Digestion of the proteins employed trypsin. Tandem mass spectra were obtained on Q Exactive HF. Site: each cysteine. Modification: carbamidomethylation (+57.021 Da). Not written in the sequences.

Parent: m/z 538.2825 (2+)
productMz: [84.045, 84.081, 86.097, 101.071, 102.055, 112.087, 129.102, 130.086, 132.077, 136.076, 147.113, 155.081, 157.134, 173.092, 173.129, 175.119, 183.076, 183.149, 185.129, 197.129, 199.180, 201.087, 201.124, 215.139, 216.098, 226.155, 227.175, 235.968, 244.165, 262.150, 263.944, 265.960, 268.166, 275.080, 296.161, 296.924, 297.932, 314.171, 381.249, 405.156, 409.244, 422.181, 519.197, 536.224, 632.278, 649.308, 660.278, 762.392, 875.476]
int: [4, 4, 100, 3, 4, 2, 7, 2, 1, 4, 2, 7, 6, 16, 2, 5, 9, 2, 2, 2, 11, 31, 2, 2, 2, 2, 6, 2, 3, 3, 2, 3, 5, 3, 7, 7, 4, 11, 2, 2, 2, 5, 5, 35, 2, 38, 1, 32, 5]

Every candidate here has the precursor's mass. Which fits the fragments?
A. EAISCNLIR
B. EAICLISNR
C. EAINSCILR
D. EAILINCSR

Option D. Matched b and y ions per candidate: 5 for A, 5 for B, 5 for C and 9 for D.

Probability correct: 99%
What each peak is: Imm-L/I at 86.097 | y5 at 649.308 | y4 at 536.224 | y6 at 762.392 | b2 at 201.087 | a2 at 173.092 | b3 at 314.171 | int(IL-CO) at 199.180 | b2-H2O at 183.076 | b3-H2O at 296.161 | int(AI-CO) at 157.134 | int(IL) at 227.175 | y7 at 875.476 | y1 at 175.119 | y4-NH3 at 519.197 | y3 at 422.181 | a1 at 102.055 | Imm-E-H2O at 84.045 | int(NC) at 275.080 | y2 at 262.150 | y5-NH3 at 632.278 | b4-H2O at 409.244 | y3-NH3 at 405.156 | int(AI) at 185.129 | Imm-R-NH3 at 112.087